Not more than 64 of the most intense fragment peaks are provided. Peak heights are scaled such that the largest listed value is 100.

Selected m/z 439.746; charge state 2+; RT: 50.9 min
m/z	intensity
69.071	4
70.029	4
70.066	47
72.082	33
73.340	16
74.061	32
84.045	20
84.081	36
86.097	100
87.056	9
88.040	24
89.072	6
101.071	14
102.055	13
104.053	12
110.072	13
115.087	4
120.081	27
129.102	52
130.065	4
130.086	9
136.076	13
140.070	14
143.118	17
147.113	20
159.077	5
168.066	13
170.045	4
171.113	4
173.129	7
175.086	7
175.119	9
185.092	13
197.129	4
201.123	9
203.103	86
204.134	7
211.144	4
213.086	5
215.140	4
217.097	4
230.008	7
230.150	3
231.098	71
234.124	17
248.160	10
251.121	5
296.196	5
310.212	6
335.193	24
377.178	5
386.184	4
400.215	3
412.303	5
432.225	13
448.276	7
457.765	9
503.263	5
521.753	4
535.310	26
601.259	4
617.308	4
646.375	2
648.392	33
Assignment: TEISISTK (confidence 99%)
Monoisotopic mass: 877.4757 Da
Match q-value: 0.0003
Species: Nematostella vectensis
Order not shown by the fragments: T1-E2
Assignments:
* 147.113 = y1
* 248.160 = y2
* 335.193 = y3
* 448.276 = y4
* 535.310 = y5
* 648.392 = y6
* 231.098 = b2
* 129.102 = y1-H2O
* 130.086 = y1-NH3
* 230.150 = y2-H2O
* 213.086 = b2-H2O
* 74.061 = a1
* 203.103 = a2
* 173.129 = IS-CO internal
* 201.123 = IS internal
* 84.045 = Imm-E-H2O
* 84.081 = Imm-K-NH3
* 86.097 = Imm-L/I
* 102.055 = Imm-E

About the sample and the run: Material from Nematostella vectensis was analysed. enzyme=trypsin. The mass spectrometer used was Q Exactive, with HCD as the fragmentation method.